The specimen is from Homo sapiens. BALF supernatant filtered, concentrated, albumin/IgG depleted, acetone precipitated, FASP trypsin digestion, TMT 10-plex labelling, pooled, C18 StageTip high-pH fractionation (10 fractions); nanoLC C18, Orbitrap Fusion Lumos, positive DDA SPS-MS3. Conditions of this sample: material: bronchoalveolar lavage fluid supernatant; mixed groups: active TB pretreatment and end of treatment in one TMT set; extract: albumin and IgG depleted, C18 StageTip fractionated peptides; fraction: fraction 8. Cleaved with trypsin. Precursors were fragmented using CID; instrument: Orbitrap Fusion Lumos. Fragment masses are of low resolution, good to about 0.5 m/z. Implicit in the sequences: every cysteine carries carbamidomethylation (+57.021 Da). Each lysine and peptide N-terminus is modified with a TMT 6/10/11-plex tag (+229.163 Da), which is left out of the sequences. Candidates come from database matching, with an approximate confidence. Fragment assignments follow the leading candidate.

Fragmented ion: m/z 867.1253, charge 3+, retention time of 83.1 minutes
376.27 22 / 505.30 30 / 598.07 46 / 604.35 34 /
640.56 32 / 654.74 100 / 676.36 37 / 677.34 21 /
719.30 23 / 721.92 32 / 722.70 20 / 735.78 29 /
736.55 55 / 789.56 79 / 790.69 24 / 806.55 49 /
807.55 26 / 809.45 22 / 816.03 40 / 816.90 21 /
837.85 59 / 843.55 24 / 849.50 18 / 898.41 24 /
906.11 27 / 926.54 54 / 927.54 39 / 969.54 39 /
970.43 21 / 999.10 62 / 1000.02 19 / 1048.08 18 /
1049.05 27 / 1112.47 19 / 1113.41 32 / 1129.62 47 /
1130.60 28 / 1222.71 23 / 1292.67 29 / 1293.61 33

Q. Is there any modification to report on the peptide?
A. No, there is none to report.

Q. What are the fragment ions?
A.
376.27  y1
505.30  y2
598.07  b9(2+)
604.35  y3
654.74  b10(2+)
676.36  b4
677.34  b4 isotope
719.30  y4
735.78  b11(2+)
789.56  b5
790.69  b5 isotope
806.55  y5
807.55  y5 isotope
816.03  b12(2+)
837.85  y12(2+)
906.11  y13(2+)
926.54  b6
927.54  b6 isotope
969.54  y6
970.43  y6 isotope
1048.08  b16(2+)
1112.47  b17(2+) or y7-NH3
1129.62  y7
1130.60  y7 isotope
1292.67  y8

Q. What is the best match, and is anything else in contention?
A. GLYLIHGPNLYCYSDVEK
Estimated probability: 99%

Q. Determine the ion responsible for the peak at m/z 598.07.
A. Identity of m/z 598.07: b9(2+) - the first 9 residues (GLYLIHGPN), charge 2+.

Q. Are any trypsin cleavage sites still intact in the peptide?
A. Zero missed sites.